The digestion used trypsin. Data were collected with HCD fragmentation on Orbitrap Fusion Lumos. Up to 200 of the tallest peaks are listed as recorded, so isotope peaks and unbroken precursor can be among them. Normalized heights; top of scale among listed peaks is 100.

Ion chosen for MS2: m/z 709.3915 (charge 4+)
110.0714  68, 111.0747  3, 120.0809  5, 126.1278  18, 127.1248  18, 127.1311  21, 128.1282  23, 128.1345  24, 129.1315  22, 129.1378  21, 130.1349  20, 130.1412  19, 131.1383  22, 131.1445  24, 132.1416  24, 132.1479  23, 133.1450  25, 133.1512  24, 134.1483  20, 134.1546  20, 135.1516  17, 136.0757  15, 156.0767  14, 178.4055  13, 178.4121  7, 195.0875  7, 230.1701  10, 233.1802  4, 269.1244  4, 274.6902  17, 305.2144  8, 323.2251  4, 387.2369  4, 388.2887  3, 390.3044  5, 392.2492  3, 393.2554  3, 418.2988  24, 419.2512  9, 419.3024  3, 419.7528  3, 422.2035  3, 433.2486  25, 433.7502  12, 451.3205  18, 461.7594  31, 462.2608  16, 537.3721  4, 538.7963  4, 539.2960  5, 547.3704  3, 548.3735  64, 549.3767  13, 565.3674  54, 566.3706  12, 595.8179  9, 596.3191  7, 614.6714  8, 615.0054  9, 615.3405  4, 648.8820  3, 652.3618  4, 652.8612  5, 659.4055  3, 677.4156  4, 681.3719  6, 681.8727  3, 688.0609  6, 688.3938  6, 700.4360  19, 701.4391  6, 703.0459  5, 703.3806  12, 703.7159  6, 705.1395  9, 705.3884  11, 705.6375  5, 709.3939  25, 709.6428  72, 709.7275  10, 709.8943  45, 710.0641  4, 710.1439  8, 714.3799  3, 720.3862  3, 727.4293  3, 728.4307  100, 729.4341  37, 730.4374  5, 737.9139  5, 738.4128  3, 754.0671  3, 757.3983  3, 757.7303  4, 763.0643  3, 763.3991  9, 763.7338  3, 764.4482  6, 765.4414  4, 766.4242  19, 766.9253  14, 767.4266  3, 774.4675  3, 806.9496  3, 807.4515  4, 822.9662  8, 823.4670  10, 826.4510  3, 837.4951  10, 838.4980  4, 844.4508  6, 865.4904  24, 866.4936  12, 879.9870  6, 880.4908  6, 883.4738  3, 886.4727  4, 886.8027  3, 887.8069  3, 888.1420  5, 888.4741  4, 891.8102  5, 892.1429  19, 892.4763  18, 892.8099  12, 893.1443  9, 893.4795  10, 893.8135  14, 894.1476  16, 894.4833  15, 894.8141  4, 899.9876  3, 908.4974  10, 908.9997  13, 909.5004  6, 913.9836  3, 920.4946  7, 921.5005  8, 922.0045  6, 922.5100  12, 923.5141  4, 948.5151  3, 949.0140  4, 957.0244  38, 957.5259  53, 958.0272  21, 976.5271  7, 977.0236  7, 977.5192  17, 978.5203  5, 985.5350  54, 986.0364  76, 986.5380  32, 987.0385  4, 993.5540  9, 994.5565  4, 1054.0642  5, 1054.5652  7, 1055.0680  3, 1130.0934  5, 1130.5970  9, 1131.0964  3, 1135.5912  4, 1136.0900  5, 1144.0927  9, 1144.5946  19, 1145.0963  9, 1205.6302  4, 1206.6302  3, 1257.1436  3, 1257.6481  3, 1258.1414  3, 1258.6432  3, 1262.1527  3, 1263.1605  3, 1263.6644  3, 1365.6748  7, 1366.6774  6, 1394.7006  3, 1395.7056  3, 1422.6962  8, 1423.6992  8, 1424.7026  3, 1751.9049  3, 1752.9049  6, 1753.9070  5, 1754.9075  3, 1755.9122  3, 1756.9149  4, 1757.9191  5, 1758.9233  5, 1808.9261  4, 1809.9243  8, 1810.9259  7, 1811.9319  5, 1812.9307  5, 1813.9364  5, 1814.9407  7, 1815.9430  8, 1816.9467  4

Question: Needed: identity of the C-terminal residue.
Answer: K (lysine).

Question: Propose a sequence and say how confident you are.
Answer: {"[+304.2071]-LFYHGPGNLGIRPDQTSEPK[+304.2071]": 0.99}

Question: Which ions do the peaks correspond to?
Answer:
mz,ion
110.0714,imm. H
111.0747,imm. H iso1
120.0809,imm. F
126.1278,reporter ion
127.1248,reporter ion
127.1311,reporter ion
128.1282,reporter ion
128.1345,reporter ion
129.1315,reporter ion
129.1378,reporter ion
130.1349,reporter ion
130.1412,reporter ion
131.1383,reporter ion
131.1445,reporter ion
132.1416,reporter ion
132.1479,reporter ion
133.1450,reporter ion
133.1512,reporter ion
134.1483,reporter ion
134.1546,reporter ion
135.1516,reporter ion
136.0757,imm. Y
195.0875,HG internal
269.1244,PGN internal
274.6902,y(2)++
305.2144,intact tag
390.3044,a(1)+
418.2988,b(1)+
419.3024,b(1)+ iso1
433.2486,b(4)++
433.7502,b(4)++ iso1
451.3205,y(1)+
461.7594,b(5)++
462.2608,b(5)++ iso1
537.3721,a(2)+
538.7963,b(7)++
548.3735,y(2)+
549.3767,y(2)+ iso1
565.3674,b(2)+
566.3706,b(2)+ iso1
595.8179,b(8)++
596.3191,b(8)++ iso1
614.6714,b(14)+++
615.0054,b(14)+++ iso1
615.3405,b(14)+++ iso2
652.3618,b(9)++
652.8612,b(9)++ iso1
659.4055,y(3)-H2O+
677.4156,y(3)+
681.3719,y(9)++
681.8727,y(9)++ iso1
700.4360,a(3)+
701.4391,a(3)+ iso1
703.0459,y(17)+++
705.1395,precursor-NH3++++
705.3884,precursor-NH3++++ iso1
705.6375,precursor-NH3++++ iso2
709.3939,precursor++++
709.6428,precursor++++ iso1
709.8943,precursor++++ iso2
710.1439,precursor++++ iso3
728.4307,b(3)+
729.4341,b(3)+ iso1
730.4374,b(3)+ iso2
737.9139,y(10)++
738.4128,y(10)++ iso1
757.3983,y(18)+++
757.7303,y(18)+++ iso1
763.0643,b(18)+++
763.3991,b(18)+++ iso1
763.7338,b(18)+++ iso2
764.4482,y(4)+
766.4242,y(11)++
766.9253,y(11)++ iso1
767.4266,y(11)++ iso2
806.9496,b(12)-NH3++
807.4515,b(12)-NH3++ iso1
822.9662,y(12)++
823.4670,y(12)++ iso1
837.4951,a(4)+
838.4980,a(4)+ iso1
865.4904,b(4)+
866.4936,b(4)+ iso1
879.9870,y(13)++
880.4908,y(13)++ iso1
899.9876,y(14)-NH3++
908.4974,y(14)++
908.9997,y(14)++ iso1
909.5004,y(14)++ iso2
921.5005,b(14)++
922.0045,b(14)++ iso1
922.5100,b(5)+
923.5141,b(5)+ iso1
948.5151,y(15)-NH3++
949.0140,y(15)-NH3++ iso1
957.0244,y(15)++
957.5259,y(15)++ iso1
958.0272,y(15)++ iso2
976.5271,y(6)-NH3+
985.5350,b(15)++
986.0364,b(15)++ iso1
986.5380,b(15)++ iso2
987.0385,b(15)++ iso3
993.5540,y(6)+
994.5565,y(6)+ iso1
1054.0642,y(17)++
1054.5652,y(17)++ iso1
1055.0680,y(17)++ iso2
1135.5912,y(18)++
1136.0900,y(18)++ iso1
1144.0927,b(18)++
1144.5946,b(18)++ iso1
1145.0963,b(18)++ iso2
1205.6302,y(8)+
1206.6302,y(8)+ iso1

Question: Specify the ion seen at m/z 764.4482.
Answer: The ion observed at m/z 764.4482 is y(4)+. It represents the last 4 residues (SEPK), charge 1+.

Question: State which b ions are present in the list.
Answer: b1, b2, b3, b4, b5, b7, b8, b9, b14, b15 and b18.

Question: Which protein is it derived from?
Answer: NADH-cytochrome b5 reductase 2 (CYB5R2, Q6BCY4), residues 124 to 143.